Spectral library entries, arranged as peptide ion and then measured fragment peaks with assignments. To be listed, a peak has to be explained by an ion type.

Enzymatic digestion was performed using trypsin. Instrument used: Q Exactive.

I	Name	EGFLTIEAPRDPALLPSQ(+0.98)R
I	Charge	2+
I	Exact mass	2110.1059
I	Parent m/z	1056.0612
                    M/Z  Relative intensity (%)              annotation
                175.119                      39                   y(1)+
                187.072                       2                   b(2)+
                334.139                       9                   b(3)+
                440.226                       4           internal APRD
                471.220                      16               y(4)-NH3+
                488.246                       9                   y(4)+
                530.261                      10               b(5)-H2O+
                548.274                       2                   b(5)+
                601.330                       2                   y(5)+
                882.505                     100                   y(8)+
                991.540                       3                 y(18)++
                997.527                       2                   y(9)+
               1047.052                       8         precursor-H2O++
               1229.617                      64                  b(11)+
               1233.660                      10              y(11)-NH3+
               1304.699                       2              y(12)-NH3+
               1623.878                       3                  b(15)+
               1624.877                       4              b(15)+ M+1
               1936.999                       4                  b(18)+
//
Certainty: 98%